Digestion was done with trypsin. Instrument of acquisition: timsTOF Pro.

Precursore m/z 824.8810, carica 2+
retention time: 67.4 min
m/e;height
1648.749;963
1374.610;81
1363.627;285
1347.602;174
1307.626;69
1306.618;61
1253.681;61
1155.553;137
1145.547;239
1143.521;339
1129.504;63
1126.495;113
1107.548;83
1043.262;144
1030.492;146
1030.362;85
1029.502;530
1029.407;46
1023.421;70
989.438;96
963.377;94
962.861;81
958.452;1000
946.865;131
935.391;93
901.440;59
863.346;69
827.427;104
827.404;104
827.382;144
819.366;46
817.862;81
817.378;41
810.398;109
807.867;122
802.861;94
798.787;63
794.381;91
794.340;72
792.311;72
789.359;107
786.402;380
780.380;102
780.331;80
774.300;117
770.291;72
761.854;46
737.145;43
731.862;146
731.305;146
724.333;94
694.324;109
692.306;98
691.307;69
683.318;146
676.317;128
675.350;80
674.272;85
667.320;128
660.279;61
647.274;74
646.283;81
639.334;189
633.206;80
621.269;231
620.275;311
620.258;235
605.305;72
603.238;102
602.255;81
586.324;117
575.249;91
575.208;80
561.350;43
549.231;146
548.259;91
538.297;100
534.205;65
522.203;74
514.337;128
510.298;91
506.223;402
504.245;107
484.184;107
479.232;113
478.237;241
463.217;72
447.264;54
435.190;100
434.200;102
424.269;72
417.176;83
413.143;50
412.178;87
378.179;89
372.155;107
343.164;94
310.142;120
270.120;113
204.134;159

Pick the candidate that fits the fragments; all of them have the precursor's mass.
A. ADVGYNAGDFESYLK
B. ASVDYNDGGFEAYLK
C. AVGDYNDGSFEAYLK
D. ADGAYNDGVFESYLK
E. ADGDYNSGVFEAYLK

Best fit: A

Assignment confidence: 0.99
Fragment matches: 510.298 = y(4); 639.334 = y(5); 786.402 = y(6); 901.440 = y(7); 958.452 = y(8); 1029.502 = y(9); 1143.521 = y(10); 1306.618 = y(11); 1363.627 = y(12); 789.359 = y(14)²⁺; 343.164 = b(4); 506.223 = b(5); 620.275 = b(6); 691.307 = b(7); 863.346 = b(9); 1126.495 = y(10)-NH3; 602.255 = b(6)-H2O; 603.238 = b(6)-NH3; 674.272 = b(7)-NH3; 731.305 = b(8)-NH3; 1648.749 = p; 435.190 = int. DVGY; 1307.626 = y(11)+i